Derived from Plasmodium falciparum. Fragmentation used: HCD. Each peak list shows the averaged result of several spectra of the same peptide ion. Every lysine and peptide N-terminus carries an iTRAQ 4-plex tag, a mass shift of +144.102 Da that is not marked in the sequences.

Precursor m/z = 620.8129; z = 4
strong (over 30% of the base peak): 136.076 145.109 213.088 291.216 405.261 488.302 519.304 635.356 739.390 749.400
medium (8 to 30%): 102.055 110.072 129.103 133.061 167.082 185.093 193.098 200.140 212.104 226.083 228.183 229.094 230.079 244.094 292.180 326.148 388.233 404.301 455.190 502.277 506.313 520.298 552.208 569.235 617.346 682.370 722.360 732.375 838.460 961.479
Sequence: FLTENPDPNNENIVGYNNK [99%]
Mods: only the fixed ones | Formula: C103[13C]6H166N28[15N]2O36 | Explained intensity: 85% | Cleavages seen: 11 of 18 | Stretches of unproven order: P6-D7, P8-I13
Assigned peaks: 102.055 imm(E), 136.076 imm(Y), 145.109 whole tag, 185.093 PD-CO internal, 212.104 NP internal, 213.088 PD internal, 226.083 EN-H2O internal, 229.094 NN internal, 244.094 EN internal, 291.216 y1, 292.180 b1, 326.148 PNN internal, 388.233 y2-NH3, 405.261 b2, 455.190 PNNE internal, 488.302 b3-H2O, 502.277 y3-NH3, 506.313 b3, 519.304 y3, 569.235 PNNEN internal, 617.346 b4-H2O, 635.356 b4, 682.370 y4, 722.360 y5-NH3, 732.375 b5-NH3, 739.390 y5, 749.400 b5, 838.460 y6, 961.479 b7